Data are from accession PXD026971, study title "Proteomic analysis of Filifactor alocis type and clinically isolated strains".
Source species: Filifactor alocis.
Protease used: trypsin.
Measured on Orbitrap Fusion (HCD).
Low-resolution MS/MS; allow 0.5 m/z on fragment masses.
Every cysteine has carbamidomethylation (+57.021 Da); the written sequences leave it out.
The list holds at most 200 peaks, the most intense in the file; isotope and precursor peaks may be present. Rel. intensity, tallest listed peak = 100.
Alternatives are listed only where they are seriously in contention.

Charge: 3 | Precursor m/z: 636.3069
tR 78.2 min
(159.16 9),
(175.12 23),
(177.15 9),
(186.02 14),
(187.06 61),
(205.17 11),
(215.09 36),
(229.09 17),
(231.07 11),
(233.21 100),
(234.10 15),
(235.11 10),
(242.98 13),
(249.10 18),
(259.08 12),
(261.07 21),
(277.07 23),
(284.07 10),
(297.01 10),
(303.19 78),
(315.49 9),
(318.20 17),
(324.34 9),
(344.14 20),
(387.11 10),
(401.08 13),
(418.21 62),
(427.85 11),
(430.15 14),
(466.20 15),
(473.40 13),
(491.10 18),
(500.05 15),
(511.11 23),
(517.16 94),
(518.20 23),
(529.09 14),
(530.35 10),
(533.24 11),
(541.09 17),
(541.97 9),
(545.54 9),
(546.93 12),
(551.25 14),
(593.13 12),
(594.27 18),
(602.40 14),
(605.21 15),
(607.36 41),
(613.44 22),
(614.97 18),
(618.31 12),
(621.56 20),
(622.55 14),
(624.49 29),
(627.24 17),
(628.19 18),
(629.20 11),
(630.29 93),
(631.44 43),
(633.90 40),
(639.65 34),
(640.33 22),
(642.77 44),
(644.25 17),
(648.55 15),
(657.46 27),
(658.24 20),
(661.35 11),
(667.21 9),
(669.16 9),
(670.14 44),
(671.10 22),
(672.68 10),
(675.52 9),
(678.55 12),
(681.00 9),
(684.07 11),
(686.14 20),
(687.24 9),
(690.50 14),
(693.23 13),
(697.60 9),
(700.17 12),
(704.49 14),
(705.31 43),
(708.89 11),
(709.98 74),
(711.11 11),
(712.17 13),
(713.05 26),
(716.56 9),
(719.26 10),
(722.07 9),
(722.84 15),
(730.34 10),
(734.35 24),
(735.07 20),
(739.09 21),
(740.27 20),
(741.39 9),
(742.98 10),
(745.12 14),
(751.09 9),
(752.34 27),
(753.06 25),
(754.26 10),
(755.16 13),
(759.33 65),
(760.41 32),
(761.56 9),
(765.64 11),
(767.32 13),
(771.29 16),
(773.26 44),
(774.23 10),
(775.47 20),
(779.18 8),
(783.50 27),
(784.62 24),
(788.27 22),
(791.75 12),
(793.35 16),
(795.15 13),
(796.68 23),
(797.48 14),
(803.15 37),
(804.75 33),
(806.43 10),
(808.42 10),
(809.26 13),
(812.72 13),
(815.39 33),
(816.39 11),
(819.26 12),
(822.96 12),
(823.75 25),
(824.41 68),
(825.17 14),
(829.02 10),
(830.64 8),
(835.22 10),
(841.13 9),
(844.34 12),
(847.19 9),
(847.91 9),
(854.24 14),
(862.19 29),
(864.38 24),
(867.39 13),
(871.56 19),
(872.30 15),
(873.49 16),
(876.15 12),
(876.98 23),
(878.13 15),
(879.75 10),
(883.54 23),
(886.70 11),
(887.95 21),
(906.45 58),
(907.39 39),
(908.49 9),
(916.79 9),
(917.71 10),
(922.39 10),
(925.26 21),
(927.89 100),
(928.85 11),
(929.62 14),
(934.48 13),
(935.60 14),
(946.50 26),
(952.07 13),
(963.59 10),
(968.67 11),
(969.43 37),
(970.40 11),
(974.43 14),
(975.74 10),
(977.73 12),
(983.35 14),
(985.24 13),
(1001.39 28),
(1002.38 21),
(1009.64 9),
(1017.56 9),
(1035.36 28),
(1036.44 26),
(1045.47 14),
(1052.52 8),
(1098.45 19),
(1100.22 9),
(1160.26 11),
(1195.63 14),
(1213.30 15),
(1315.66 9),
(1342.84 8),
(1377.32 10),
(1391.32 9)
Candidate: TLEEGQDVEFEIVDGAR
Posterior probability: 0.99
Modifications: none
Elemental formula: C81H127N21O32
Monoisotopic mass: 1905.8956 Da
Cleavages seen: 11 of 16
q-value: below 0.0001
Species: Filifactor alocis
Residues the ladder does not order: T1-L2, E4-D7, G15-A16
Interpreted peaks:
| m/z | ion |
|---|---|
| 175.12 | y1 |
| 187.06 | a2 |
| 215.09 | b2 |
| 303.19 | y3 |
| 344.14 | b3 |
| 418.21 | y4 |
| 517.16 | y5 |
| 630.29 | y6 |
| 631.44 | y6 13C |
| 639.65 | b11^2 |
| 759.33 | y7 |
| 760.41 | y7 13C |
| 773.26 | b7 |
| 774.23 | b7 13C |
| 803.15 | b14^2 |
| 872.30 | b8 |
| 906.45 | y8 |
| 907.39 | y8 13C |
| 1001.39 | b9 |
| 1002.38 | b9 13C |